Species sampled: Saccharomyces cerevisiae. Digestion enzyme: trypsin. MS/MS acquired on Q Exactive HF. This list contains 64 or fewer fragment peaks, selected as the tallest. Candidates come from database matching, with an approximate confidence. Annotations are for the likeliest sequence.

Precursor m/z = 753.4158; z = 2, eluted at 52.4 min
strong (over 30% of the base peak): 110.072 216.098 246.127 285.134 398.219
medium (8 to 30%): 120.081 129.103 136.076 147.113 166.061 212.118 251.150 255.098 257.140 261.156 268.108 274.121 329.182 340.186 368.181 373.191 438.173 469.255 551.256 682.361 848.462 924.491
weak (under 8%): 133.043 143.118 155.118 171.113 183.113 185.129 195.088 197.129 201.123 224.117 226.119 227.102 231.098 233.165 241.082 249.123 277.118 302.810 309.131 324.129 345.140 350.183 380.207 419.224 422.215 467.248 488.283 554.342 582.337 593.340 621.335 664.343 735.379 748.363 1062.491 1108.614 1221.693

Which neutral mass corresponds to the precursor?
The calculation (m/z − 1.00728) × 2 returns 1504.817 Da.

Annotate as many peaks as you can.
147.113: y1
261.156: y2
488.283: y4
682.361: y6
924.491: y8
1108.614: y10
1221.693: y11
285.134: b2
398.219: b3
469.255: b4
582.337: b5
129.103: y1-H2O
380.207: b3-H2O
257.140: a2
554.342: a5
309.131: internal-GHN
324.129: internal-EGH
422.215: internal-GHNI
438.173: internal-EGHN
110.072: Imm-H
120.081: Imm-F

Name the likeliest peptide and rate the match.
FHLAILEGHNINK - 0.99